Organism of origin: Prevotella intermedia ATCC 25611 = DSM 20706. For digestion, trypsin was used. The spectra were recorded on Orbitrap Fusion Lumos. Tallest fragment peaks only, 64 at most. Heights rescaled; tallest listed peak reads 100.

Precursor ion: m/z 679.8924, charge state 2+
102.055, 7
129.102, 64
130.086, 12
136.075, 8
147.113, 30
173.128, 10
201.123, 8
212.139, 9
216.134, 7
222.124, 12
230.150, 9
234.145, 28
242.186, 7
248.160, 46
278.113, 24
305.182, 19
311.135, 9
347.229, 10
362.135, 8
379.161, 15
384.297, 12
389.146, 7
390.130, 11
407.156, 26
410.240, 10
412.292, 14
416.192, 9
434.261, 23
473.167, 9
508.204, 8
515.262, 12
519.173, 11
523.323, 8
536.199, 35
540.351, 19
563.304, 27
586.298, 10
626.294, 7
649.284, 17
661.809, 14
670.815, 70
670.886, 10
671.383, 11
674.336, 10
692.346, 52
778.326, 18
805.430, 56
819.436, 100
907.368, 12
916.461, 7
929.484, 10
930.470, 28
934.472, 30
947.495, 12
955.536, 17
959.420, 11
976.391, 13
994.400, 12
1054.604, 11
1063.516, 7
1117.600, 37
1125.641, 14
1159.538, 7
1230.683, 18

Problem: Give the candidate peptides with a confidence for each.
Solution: KLGIQPGFNVASK [99%]

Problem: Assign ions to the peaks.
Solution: y1-18 = 129.102, y1-17 = 130.086, y1 = 147.113, y2-18 = 216.134, y2 = 234.145, b2 = 242.186, y3 = 305.182, a4 = 384.297, b4 = 412.292, internal PGFN = 416.192, internal PGFNV = 515.262, b5-17 = 523.323, b5 = 540.351, internal PGFNVA = 586.298, precursor-18(2+) = 670.886, precursor-17(2+) = 671.383, y8 = 819.436, y9-18 = 929.484, y9-17 = 930.470, y9 = 947.495, b9 = 955.536, b10 = 1054.604, y11 = 1117.600, b11 = 1125.641, y12 = 1230.683

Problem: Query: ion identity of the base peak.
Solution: Assignment for m/z 819.436: y8, i.e. the last 8 residues (PGFNVASK), charge 1+.

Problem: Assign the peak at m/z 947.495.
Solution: That's y9 at m/z 947.495, in other words the last 9 residues (QPGFNVASK), charge 1+.

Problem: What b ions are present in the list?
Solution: b2, b4, b5, b9, b10 and b11.